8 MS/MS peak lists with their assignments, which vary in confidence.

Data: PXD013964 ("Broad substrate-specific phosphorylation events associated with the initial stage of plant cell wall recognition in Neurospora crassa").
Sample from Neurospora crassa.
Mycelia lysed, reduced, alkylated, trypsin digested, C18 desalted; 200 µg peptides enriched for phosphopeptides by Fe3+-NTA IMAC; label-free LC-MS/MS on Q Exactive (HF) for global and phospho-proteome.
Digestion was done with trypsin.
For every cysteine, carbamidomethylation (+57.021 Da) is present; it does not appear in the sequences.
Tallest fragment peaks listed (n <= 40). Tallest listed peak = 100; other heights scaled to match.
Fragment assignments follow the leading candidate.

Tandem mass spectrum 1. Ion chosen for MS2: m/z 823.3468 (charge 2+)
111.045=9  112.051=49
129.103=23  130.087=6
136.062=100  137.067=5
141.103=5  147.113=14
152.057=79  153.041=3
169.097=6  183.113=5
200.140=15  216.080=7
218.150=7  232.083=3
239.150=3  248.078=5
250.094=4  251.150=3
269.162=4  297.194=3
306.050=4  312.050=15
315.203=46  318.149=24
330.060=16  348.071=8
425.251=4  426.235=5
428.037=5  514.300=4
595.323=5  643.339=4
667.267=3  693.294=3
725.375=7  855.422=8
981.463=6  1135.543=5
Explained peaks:
- 129.10: y_1-H2O
- 130.09: y_1-NH3
- 147.11: y_1
- 183.11: b_2-NH3
- 200.14: b_2
- 218.15: y_2
- 269.16: b_3-H2O
- 297.19: y_3-H2O
- 315.20: y_3
- 425.25: y_4-H2O
- 426.24: y_4-NH3
- 514.30: y_5
- 643.34: y_6
- 693.29: b_7-H3PO4
- 855.42: y_8
- 981.46: y_10-H3PO4
Matches:
* KAST[+79.9663]VGS[+79.9663]PDEAQPAK | 0.50
* KAS[+79.9663]TVGS[+79.9663]PDEAQPAK | 0.40
* KAS[+79.9663]T[+79.9663]VGSPDEAQPAK | 0.10
The peaks do not settle the modification site.
Precursor neutral mass: 1644.679 Da

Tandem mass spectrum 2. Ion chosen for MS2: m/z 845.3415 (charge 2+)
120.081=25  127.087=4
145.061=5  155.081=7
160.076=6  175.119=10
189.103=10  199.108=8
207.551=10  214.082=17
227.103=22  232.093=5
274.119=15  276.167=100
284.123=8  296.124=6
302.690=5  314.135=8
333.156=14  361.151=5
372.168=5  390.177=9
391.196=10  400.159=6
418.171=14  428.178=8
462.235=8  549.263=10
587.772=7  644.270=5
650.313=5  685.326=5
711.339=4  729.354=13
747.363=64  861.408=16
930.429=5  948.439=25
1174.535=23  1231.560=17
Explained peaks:
- 120.08: imm F
- 127.09: int GP-CO
- 145.06: b_2
- 155.08: int GP
- 175.12: y_1
- 199.11: int PT
- 214.08: b_3-H3PO4
- 227.10: int PE
- 276.17: y_2
- 284.12: int GPE
- 296.12: int PES-H2O
- 314.14: int PES
- 361.15: b_4-H3PO4
- 391.20: y_3
- 418.17: b_5-H3PO4
- 428.18: int PESN
- 462.24: y_4
- 549.26: y_5
- 587.77: y_11^2
- 644.27: b_7-H3PO4
- 650.31: y_6
- 729.35: y_7-H2O
- 747.36: y_7
- 861.41: y_8
- 930.43: y_9-H2O
- 948.44: y_9
- 1174.54: y_11
- 1231.56: y_12
Matches:
* SGS[+79.9663]FGPESNPTSADTR | 0.90
* S[+79.9663]GSFGPESNPTSADTR | 0.05
The peaks do not settle the modification site.
Monoisotopic mass: 1688.6679 Da
Error: +0.3 ppm
Precursor neutral mass: 1688.668 Da

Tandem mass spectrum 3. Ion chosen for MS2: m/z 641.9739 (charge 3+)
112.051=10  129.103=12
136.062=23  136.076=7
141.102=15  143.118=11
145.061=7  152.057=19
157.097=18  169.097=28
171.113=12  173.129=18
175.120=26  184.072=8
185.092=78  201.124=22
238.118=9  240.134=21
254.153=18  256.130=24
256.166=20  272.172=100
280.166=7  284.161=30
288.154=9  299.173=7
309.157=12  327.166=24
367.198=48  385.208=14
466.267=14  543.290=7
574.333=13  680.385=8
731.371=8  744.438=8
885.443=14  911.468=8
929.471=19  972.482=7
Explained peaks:
- 141.10: int PA-CO
- 143.12: int AV-CO
- 157.10: a_2
- 169.10: int PA
- 171.11: int AV
- 173.13: int VT-CO
- 175.12: y_1
- 185.09: b_2
- 201.12: int VT
- 238.12: int SPA-H2O
- 240.13: int PAA
- 256.13: int SPA
- 256.17: a_3
- 272.17: y_2
- 284.16: b_3
- 288.15: int TVS
- 327.17: int SPAA
- 367.20: b_4-H2O
- 385.21: b_4
- 466.27: b_5-H2O
- 543.29: y_5-H3PO4
- 731.37: y_7-H3PO4
- 929.47: y_9-H3PO4
Matches:
* [+42.0106]-AAVTVSPAASPTSTTTS[+79.9663]PR | 0.70
* [+42.0106]-AAVTVSPAASPTSTT[+79.9663]TSPR | 0.10
* [+42.0106]-AAVTVSPAASPTSTTT[+79.9663]SPR | 0.05
The peaks do not settle the modification site.
Precursor neutral mass: 1922.900 Da

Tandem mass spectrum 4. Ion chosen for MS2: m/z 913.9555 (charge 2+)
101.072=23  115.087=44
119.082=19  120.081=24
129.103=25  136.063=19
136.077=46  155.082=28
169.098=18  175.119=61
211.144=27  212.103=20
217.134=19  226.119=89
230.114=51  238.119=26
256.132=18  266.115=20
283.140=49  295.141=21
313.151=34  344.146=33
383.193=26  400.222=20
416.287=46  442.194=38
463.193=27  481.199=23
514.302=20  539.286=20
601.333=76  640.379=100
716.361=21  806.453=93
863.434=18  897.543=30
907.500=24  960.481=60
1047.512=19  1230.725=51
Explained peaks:
- 101.07: imm Q
- 175.12: y_1
- 256.13: a_3
- 266.12: b_3-H2O
- 283.14: int GPQ
- 295.14: int PQS-H2O
- 313.15: int PQS
- 481.20: b_5-H2O
- 640.38: y_6
- 806.45: y_8-H3PO4
- 907.50: y_9-H3PO4
- 1230.73: y_12-H3PO4
Matches:
* EGPQSPLLTPS[+79.9663]PGPLTR | 0.75
* EGPQSPLLT[+79.9663]PSPGPLTR | 0.15
The peaks do not settle the modification site.
Precursor neutral mass: 1825.896 Da

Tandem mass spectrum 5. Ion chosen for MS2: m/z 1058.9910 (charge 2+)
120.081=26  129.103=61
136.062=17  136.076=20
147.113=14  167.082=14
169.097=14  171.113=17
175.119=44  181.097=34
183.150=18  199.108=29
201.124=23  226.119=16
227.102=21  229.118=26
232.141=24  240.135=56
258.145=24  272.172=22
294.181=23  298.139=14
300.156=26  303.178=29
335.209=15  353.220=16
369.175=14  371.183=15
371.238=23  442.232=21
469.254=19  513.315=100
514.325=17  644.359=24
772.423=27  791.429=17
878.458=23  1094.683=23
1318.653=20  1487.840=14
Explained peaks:
- 120.08: imm F
- 175.12: y_1
- 201.12: int LS
- 232.14: y_2
- 240.14: b_2-H2O
- 258.15: b_2
- 303.18: y_3
- 353.22: b_3-H2O
- 513.32: y_5
- 644.36: y_6
- 791.43: y_7
- 878.46: y_8
- 1318.65: y_14-H3PO4
Matches:
* EKLESNGGSGS[+79.9663]LSFMPIAGR | 0.45
* EKLESNGGS[+79.9663]GSLSFMPIAGR | 0.35
* EKLES[+79.9663]NGGSGSLSFMPIAGR | 0.05
The peaks do not settle the modification site.
Precursor neutral mass: 2115.967 Da

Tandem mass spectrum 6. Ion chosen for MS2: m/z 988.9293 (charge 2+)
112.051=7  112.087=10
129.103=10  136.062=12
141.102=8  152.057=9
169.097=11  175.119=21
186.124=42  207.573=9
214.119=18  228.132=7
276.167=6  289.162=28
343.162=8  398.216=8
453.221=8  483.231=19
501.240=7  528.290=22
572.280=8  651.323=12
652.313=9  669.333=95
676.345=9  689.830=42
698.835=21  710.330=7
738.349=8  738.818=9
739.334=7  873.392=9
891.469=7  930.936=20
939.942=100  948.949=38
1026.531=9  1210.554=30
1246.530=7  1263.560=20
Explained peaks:
- 112.09: imm R-NH3
- 175.12: y_1
- 228.13: b_2
- 289.16: y_3
- 572.28: y_6
- 651.32: y_7-H2O
- 669.33: y_7
- 689.83: y_13-H3PO4^2
- 738.35: y_8-H3PO4
- 738.82: y_13^2
- 939.94: prec-H3PO4^2
- 1210.55: b_11-H3PO4
Matches:
* LNSADYGYTRS[+79.9663]PPGEGGR | 0.90
Monoisotopic mass: 1975.8425 Da
Error: +0.8 ppm
Precursor neutral mass: 1975.844 Da

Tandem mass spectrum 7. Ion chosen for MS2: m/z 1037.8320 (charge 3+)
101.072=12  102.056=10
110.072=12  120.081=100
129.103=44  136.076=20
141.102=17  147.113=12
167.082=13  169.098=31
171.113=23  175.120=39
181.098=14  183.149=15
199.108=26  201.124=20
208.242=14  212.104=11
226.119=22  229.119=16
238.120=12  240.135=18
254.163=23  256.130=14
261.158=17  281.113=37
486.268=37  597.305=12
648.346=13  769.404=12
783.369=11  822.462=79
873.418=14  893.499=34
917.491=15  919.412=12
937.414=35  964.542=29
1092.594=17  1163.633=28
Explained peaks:
- 101.07: imm Q
- 110.07: imm H
- 136.08: imm Y
- 175.12: y_1
- 181.10: b_3^2
- 238.12: int APS-H2O
- 240.14: int AAP
- 256.13: int APS
- 822.46: y_8
- 873.42: b_9-CH4SO
- 893.50: y_9
- 919.41: b_9-H2O
- 937.41: b_9
- 964.54: y_10
- 1092.59: y_11
- 1163.63: y_12
Matches:
* KTMM[+15.9949]DGGSLPS[+79.9663]PTYTATIAQAAPSAIAAHR | 0.35
* KTM[+15.9949]MDGGSLPS[+79.9663]PTYTATIAQAAPSAIAAHR | 0.25
* KTMM[+15.9949]DGGSLPSPTYT[+79.9663]ATIAQAAPSAIAAHR | 0.05
* KTMM[+15.9949]DGGSLPSPTYTAT[+79.9663]IAQAAPSAIAAHR | 0.05
The peaks do not settle the modification site.
Precursor neutral mass: 3110.474 Da

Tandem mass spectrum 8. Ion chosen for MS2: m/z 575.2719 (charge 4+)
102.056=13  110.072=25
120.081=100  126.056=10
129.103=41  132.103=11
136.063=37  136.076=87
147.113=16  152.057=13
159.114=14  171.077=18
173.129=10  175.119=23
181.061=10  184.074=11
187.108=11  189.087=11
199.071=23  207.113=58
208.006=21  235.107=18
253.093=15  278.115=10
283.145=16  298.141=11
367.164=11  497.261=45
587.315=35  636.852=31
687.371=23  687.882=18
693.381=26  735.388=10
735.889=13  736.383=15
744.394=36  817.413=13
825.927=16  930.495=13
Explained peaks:
- 102.06: a_1
- 110.07: imm H
- 120.08: imm F
- 136.08: imm Y
- 159.11: int SV-CO
- 187.11: int SV
- 189.09: a_2
- 199.07: b_2-H2O
- 207.11: int SF-CO
- 235.11: int SF
- 278.12: int YN
- 298.14: b_3-H2O
- 497.26: y_5
- 587.32: y_12-H3PO4^2
- 636.85: y_13-H3PO4^2
- 687.37: y_14-H3PO4^2
- 693.38: y_7
- 744.39: y_15-H3PO4^2
- 825.93: y_16-H3PO4^2
- 930.50: y_10-H3PO4
Matches:
* ESVSFYNTVSRPAS[+79.9663]PVGGHRA | 0.85
Monoisotopic mass: 2297.0590 Da
Error: -0.2 ppm
Precursor neutral mass: 2297.058 Da